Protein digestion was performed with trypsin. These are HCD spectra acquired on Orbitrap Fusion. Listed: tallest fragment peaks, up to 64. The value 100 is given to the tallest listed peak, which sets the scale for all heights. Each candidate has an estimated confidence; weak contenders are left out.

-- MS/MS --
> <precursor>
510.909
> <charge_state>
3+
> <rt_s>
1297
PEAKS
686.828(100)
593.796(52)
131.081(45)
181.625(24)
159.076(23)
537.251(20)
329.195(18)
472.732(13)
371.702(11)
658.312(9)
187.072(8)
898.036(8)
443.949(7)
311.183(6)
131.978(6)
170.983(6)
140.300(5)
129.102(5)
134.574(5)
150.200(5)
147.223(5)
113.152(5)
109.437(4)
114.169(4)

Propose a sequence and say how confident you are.
SAGELESDRAGEPGR, 0.99

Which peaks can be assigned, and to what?
- 329.195: y3 +PGR
- 371.702: y7^2
- 472.732: y9^2 +SD
- 593.796: y11^2 +LE
- 658.312: y12^2 +E
- 686.828: y13^2 +G
- 159.076: b2 +SA
- 537.251: b11^2
- 311.183: y3-H2O
- 131.081: a2
- 187.072: GE internal